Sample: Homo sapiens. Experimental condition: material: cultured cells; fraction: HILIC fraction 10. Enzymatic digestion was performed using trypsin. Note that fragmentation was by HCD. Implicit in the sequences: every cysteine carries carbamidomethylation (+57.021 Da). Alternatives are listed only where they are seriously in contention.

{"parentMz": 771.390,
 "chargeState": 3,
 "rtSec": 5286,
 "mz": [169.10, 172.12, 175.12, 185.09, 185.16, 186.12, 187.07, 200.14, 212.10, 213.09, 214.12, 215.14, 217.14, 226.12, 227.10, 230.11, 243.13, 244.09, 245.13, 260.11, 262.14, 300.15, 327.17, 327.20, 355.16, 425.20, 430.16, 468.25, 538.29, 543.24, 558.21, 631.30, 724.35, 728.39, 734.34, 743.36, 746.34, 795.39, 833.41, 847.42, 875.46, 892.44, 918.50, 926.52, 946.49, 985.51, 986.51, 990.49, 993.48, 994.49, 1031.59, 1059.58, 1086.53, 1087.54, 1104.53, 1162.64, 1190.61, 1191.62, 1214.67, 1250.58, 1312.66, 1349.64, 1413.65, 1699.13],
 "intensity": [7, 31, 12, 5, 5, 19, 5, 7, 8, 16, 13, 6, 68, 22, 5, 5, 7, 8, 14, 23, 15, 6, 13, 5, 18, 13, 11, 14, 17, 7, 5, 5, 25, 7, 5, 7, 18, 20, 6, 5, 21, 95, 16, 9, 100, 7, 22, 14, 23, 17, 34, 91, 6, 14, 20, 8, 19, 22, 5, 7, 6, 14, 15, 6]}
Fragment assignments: 262.14 is y2+ | 425.20 is y3+ | 538.29 is y4+ | 724.35 is y6+ | 795.39 is y7+ | 892.44 is y8+ | 993.48 is y9+ | 728.39 is b6+ | 875.46 is b7+ | 946.49 is b8+ | 1059.58 is b9+ | 1190.61 is b10+ | 1104.53 is y10-NH3+ | 185.16 is a2+ | 918.50 is a8+ | 1031.59 is a9+ | 169.10 is int(PA) | 187.07 is int(GE) | 212.10 is int(QT-H2O) | 215.14 is int(EL-CO) | 217.14 is int(IM-CO) | 226.12 is int(PAG) | 230.11 is int(QT) | 243.13 is int(EL) | 245.13 is int(IM) | 260.11 is int(MQ) | 300.15 is int(GEL) | 327.17 is int(QTP) | 355.16 is int(PAGE) | 468.25 is int(PAGEL) | 631.30 is int(PAGELY) | 1191.62 is b10+ isotope
First choice: LVTREEFAIMQTPAGELYDK picked at isotope +1 (70%); LVTREEFAIMQ[Deamidated]TPAGELYDK (20%)
Protein match: Stalled ribosome sensor GCN1 (GCN1, Q92616)
Position in protein: 757-776
Taxon: Homo sapiens
Measured neutral mass: 2311.148 Da (M+1 peak)